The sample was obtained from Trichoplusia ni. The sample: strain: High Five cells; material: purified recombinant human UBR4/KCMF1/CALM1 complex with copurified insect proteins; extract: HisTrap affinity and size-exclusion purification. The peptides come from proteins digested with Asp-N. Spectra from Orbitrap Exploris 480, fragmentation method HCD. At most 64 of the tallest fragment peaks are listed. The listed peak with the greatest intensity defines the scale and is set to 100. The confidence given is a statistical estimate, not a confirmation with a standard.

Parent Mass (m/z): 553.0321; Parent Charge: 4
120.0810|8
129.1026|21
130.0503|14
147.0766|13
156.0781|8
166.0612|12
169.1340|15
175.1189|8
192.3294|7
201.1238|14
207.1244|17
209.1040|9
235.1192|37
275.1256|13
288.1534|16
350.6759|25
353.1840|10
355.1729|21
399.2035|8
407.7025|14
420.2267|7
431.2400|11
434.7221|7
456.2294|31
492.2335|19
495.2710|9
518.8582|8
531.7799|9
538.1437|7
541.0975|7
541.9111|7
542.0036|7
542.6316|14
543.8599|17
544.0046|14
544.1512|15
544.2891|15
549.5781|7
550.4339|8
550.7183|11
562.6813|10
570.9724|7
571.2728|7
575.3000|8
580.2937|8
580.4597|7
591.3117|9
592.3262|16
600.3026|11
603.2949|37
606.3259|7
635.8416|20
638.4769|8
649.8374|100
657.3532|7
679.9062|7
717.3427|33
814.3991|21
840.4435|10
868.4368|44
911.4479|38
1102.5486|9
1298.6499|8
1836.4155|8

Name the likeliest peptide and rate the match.
DMRSLPPAPHPVPPPQHHAQ
Assignment confidence: 0.99

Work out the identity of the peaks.
130.0503 is y1-NH3; 147.0766 is y1; 201.1238 is internal SL; 207.1244 is internal PH-CO; 209.1040 is internal HA; 235.1192 is internal PH; 275.1256 is internal HH; 350.6759 is b6++; 355.1729 is y3; 399.2035 is b7++; 407.7025 is y7++; 420.2267 is internal PPPQ; 431.2400 is internal PHPV; 434.7221 is b8++; 456.2294 is y8++; 492.2335 is y4; 571.2728 is internal PQHHA; 575.3000 is a5; 600.3026 is b11++; 603.2949 is b5; 649.8374 is b12++; 717.3427 is y6; 814.3991 is y7; 840.4435 is a8; 868.4368 is b8; 911.4479 is y8; 1102.5486 is b10

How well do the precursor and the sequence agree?
The computed m/z is 553.0325; the error is therefore -0.8 ppm.

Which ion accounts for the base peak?
m/z 649.8374 is b12++: the first 12 residues (DMRSLPPAPHPV), charge 2+.